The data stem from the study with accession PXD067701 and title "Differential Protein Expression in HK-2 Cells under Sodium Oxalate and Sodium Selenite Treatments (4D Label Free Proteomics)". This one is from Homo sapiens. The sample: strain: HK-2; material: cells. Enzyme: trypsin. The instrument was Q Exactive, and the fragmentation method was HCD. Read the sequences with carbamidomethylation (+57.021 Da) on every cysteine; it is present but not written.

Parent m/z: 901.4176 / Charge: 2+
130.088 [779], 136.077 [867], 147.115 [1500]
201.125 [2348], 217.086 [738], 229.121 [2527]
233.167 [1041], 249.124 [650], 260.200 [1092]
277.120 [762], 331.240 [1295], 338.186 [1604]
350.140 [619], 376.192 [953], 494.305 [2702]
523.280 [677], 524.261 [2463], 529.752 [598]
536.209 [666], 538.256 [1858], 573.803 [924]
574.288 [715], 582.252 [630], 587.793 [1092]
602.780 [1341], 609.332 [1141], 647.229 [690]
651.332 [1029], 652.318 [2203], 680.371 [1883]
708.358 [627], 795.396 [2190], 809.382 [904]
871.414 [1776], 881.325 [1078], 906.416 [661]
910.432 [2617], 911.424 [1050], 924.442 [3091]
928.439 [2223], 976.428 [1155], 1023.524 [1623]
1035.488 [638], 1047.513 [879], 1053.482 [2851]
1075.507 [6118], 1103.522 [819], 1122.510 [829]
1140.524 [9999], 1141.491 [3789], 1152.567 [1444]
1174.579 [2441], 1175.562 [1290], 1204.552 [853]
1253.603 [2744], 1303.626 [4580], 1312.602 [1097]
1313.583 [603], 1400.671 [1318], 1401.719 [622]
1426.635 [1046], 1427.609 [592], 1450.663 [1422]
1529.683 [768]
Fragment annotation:
338.19	y(2)
582.25	y(4)
809.38	y(6)
910.43	y(7)
1023.52	y(8)
1152.57	y(9)
1312.60	y(10)
1426.64	y(11)
229.12	b(2)
376.19	b(3)
976.43	b(8)-NH3
201.13	a(2)
136.08	Y immonium
Candidate: DLFNCEITNLEDYR - near certain
Modifications: only the fixed ones
Formula: C77H116N20O28S
Theoretical neutral mass: 1800.7989 Da
Precursor mass error: +12.1 ppm
Intensity explained: 18%
Bond coverage: 9 of 13
Precursor neutral mass: 1800.821 Da
Peptide ends: one end was not made by the enzyme
Residues the ladder does not order: D1-L2, N9-L10, E11-D12, Y13-R14